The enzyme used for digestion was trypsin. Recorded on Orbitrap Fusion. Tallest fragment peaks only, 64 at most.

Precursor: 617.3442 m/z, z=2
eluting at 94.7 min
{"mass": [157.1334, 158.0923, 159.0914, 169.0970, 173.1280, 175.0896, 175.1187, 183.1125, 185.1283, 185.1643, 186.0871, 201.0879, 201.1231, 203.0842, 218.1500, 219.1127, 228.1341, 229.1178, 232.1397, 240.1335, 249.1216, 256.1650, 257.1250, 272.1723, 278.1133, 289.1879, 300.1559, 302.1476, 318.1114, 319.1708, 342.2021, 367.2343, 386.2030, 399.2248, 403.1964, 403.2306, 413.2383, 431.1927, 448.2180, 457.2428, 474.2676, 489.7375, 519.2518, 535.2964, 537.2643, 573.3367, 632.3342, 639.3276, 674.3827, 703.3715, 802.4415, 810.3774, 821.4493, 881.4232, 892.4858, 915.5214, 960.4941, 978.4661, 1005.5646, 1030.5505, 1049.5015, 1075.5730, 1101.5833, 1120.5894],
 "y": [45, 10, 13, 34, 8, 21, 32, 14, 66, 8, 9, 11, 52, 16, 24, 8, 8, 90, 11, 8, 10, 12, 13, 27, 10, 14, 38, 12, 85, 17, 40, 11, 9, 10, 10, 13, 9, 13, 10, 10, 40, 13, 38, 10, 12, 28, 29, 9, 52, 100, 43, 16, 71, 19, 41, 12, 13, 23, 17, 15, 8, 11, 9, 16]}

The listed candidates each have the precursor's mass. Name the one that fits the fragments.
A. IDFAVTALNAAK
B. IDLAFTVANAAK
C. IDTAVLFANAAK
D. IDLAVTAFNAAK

B
Series b and y, matched ions: 6 for A, 13 for B, 7 for C and 10 for D.

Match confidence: 99%
Ion assignments:
201.1231: a2
218.1500: y2
229.1178: b2
257.1250: internal ANA
289.1879: y3
300.1559: internal DLA
342.2021: b3
386.2030: y4-NH3
403.2306: y4
413.2383: b4
457.2428: y5-NH3
474.2676: y5
573.3367: y6
674.3827: y7
821.4493: y8
892.4858: y9
1005.5646: y10
1120.5894: y11
Likely also present: MADLVAIAESGR [z=2] - y1 175.1187, b2 203.0842, y2 232.1397, b3 318.1114, y3 319.1708, b4 431.1927, y4 448.2180, y5 519.2518, y6 632.3342, y7 703.3715, y8 802.4415, y9 915.5214, y10 1030.5505, y11 1101.5833